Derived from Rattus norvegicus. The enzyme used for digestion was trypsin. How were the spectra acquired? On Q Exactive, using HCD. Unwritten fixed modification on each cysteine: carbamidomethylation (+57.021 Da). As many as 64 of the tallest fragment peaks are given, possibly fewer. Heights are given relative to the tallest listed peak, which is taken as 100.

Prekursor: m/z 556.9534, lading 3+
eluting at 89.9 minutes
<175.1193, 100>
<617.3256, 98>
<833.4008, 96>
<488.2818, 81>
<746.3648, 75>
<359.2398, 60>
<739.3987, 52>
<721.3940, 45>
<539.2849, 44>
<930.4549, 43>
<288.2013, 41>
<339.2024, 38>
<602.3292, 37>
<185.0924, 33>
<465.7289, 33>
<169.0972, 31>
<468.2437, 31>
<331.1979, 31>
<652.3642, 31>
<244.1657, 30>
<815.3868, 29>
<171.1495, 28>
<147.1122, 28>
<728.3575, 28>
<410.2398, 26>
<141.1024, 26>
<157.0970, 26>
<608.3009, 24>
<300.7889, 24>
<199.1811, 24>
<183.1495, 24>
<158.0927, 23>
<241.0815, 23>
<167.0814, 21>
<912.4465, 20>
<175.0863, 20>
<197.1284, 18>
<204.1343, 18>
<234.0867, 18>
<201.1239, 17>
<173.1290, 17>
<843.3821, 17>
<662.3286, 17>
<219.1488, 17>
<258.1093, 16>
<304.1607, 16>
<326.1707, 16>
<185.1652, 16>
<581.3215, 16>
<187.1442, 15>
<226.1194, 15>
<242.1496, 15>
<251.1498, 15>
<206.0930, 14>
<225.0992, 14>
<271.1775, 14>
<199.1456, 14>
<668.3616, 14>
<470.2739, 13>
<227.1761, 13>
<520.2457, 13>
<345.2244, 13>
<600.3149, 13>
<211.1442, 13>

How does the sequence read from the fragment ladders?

Precursor m/z = 556.9534, charge = 3+, neutral mass = 1667.838 Da.

y series, reading in from the C-terminus, initial value water plus a proton (19.018):
y1 175.1193: +156.1015 = R
y2 288.2013: +113.0820 = L/I
y3 359.2398: +71.0385 = A
y4 488.2818: +129.0420 = E
y5 617.3256: +129.0438 = E
y6 746.3648: +129.0392 = E
y7 833.4008: +87.0360 = S
y8 930.4549: +97.0541 = P
The whole peptide (MH+) lies 738.39 above the last y ion, matching a gap, not read here

b fragments, read from the N-terminus, starting with one proton (1.007):
b2 169.0972: +168.0899 = a gap that fits A + P (order open)
b4 410.2398: +241.1426 = a gap that fits L/I + Q (order open)
b5 539.2849: +129.0451 = E
b6 652.3642: +113.0793 = L/I
b7 739.3987: +87.0345 = S

Partial sequence: [168.0899][241.1426]ELSPSEEEALR. Mass does not tell L from I, so L stands for either.

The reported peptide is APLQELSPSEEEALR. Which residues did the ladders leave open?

The gap of 168.0899 is AP, calculated 168.090.
The gap of 241.1426 is LQ, calculated 241.143.
The whole peptide comes to 1667.837 Da, against 1667.838 measured.

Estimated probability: 99%
Peak identities: 141.1024 a2+ | 157.0970 int(SP-CO) | 158.0927 y1-NH3+ | 167.0814 int(SP-H2O) | 169.0972 b2+ | 173.1290 int(LS-CO) | 175.1193 y1+ | 183.1495 int(PL-CO) | 185.0924 int(SP) | 201.1239 int(LS) | 211.1442 int(PL) | 242.1496 int(LQ) | 258.1093 int(QE) | 271.1775 y2-NH3+ | 288.2013 y2+ | 339.2024 int(PLQ) | 359.2398 y3+ | 410.2398 b4+ | 465.7289 y8++ | 468.2437 int(PLQE) | 470.2739 y4-H2O+ | 488.2818 y4+ | 539.2849 b5+ | 617.3256 y5+ | 652.3642 b6+ | 668.3616 int(PLQELS) | 721.3940 b7-H2O+ | 728.3575 y6-H2O+ | 739.3987 b7+ | 746.3648 y6+ | 815.3868 y7-H2O+ | 833.4008 y7+ | 912.4465 y8-H2O+ | 930.4549 y8+